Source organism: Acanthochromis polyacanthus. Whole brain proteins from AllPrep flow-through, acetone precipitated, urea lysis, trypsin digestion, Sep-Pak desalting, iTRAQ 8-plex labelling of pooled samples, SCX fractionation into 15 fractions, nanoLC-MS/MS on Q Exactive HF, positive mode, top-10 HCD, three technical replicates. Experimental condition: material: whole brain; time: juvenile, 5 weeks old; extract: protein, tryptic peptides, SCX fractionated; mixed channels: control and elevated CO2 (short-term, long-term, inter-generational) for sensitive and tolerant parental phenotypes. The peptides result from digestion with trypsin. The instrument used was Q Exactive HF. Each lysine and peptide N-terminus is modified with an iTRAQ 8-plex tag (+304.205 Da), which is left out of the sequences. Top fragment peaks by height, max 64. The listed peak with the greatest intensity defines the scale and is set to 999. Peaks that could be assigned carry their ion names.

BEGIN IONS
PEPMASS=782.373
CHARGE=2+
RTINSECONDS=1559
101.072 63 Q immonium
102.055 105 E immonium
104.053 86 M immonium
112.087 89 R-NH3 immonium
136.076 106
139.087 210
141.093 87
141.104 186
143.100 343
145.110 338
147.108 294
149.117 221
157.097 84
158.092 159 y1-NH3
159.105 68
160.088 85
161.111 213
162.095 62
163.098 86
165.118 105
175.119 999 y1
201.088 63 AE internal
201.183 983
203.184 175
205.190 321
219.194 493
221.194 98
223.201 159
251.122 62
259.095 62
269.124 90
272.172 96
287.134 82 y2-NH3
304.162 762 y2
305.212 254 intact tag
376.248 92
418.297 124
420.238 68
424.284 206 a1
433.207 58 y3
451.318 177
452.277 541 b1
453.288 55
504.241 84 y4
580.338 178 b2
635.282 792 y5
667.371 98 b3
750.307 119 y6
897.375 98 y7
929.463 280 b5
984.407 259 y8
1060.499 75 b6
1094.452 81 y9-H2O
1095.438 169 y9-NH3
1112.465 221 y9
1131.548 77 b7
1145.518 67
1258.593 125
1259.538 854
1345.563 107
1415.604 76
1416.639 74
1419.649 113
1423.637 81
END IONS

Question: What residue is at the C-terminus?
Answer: The residue is arginine (R).

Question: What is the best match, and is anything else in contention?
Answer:
1. FQSFDMAEER	99%

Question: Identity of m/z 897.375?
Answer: Peak at m/z 897.375, assigned y7: the last 7 residues (FDMAEER), charge 1+.

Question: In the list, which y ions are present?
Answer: y1, y2, y3, y4, y5, y6, y7, y8 and y9.